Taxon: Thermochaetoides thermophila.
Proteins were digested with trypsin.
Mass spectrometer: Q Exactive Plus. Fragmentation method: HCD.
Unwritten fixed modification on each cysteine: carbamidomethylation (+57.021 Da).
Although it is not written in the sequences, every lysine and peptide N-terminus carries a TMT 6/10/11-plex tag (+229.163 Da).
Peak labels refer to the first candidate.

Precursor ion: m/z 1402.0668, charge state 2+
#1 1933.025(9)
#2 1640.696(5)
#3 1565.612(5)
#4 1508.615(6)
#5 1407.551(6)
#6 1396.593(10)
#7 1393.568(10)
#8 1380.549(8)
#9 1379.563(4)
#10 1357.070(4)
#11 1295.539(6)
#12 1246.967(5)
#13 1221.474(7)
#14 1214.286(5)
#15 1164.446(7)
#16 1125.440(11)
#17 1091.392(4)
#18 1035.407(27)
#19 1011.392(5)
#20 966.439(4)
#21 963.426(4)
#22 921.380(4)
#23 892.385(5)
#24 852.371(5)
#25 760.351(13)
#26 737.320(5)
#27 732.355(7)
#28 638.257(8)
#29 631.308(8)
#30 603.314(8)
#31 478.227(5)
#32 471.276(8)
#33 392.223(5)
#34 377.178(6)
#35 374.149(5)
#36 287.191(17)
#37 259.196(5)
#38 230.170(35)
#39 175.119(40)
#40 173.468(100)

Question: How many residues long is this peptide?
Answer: Peptide length = 22 residues.

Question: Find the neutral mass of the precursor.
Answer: That works out to 2802.119 Da: (m/z − 1.00728) × 2.

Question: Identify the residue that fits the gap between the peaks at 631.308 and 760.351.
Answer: Gap 129.043: glutamate (E), residue mass 129.043.

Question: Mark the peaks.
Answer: 175.119 y1; 377.178 y3; 478.227 y4; 638.257 y5; 737.320 y6; 1011.392 y8; 1125.440 y9; 1295.539 y11; 1396.593 y12; 287.191 b1; 471.276 b3; 631.308 b4; 760.351 b5; 1035.407 b7; 1164.446 b8; 1221.474 b9; 1407.551 b10; 1565.612 b12; 1379.563 y12-NH3; 259.196 a1; 603.314 a4; 732.355 a5; 1393.568 p-NH3²⁺; 374.149 internal CNV; 230.170 whole tag

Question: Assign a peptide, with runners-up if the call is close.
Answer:
  GPSCECDEGWTGINCNVCTSDR - 90%

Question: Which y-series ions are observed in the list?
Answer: y1, y3, y4, y5, y6, y8, y9, y11 and y12.